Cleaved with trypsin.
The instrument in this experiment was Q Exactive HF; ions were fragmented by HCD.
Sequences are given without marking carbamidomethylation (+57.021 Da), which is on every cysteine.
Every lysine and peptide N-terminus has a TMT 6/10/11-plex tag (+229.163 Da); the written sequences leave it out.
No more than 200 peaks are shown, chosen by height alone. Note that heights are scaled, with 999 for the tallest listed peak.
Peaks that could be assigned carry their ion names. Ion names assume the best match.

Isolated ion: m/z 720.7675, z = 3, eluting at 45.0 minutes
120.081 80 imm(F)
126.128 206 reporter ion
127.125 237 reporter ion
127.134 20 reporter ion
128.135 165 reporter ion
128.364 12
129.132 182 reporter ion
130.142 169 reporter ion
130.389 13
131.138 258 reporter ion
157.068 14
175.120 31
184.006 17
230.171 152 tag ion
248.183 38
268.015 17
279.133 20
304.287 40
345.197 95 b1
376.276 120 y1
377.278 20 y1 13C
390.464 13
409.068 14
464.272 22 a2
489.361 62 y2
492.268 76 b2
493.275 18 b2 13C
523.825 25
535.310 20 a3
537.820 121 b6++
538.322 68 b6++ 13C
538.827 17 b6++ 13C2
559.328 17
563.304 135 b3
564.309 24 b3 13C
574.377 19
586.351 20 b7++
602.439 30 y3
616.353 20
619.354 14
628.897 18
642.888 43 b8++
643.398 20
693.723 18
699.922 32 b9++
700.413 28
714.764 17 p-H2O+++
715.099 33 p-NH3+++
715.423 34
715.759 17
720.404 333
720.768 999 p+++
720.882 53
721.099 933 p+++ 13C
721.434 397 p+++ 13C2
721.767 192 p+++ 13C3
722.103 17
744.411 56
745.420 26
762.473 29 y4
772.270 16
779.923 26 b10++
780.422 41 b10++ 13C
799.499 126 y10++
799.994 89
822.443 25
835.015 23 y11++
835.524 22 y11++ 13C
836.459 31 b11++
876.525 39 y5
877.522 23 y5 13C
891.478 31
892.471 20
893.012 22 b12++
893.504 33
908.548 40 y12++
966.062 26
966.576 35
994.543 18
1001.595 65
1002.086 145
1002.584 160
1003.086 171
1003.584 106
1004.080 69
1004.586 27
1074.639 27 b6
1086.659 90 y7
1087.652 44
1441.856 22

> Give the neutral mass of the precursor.
2159.281 Da, found by subtracting 1.00728 from the m/z and multiplying the difference by 3.

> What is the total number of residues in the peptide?
The peptide is 13 residues long.

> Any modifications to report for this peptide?
Modifications to report: none.

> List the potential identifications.
1. DFAPGKPLNCIIK | very strong, 99%

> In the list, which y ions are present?
y1, y2, y3, y4, y5, y7, y10, y11 and y12.

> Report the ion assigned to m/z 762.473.
The peak at m/z 762.473 comes from y4, that is, the last 4 residues (CIIK), charge 1+.